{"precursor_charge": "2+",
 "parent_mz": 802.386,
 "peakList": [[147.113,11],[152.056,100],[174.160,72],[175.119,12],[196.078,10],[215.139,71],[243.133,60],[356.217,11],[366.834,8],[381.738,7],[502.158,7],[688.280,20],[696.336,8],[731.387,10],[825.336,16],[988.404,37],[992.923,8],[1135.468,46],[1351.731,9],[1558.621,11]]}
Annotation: 147.113 y1 +K, 688.280 y5, 825.336 y6 +H, 988.404 y7 +Y, 1135.468 y8 +F, 243.133 b2 +EI, 356.217 b3 +L, 215.139 a2
Top hit: EILLFYHSMC(cam)YK (very high, 99%)
Theoretical neutral mass: 1602.7575 Da
Share of listed intensity explained: 51%
Protein match: Acetyl-CoA carboxylase (pod-2, H2L0M0)
Organism: Caenorhabditis elegans
Neutral mass: 1602.757 Da
Order not shown by the fragments: E1-I2, S8-Y11

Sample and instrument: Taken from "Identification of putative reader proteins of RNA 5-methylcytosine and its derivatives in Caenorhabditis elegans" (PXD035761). The analysed material came from Caenorhabditis elegans. Recorded for this sample: material: whole worm lysate, RNA bait pulldown; time: gravid adult; medium: NGM plates with E. coli HB101. The peptides result from digestion with trypsin. MS instrument: Q Exactive. Peaks come from MaxQuant's processed lists, in which most multiply charged fragments are given as 1+.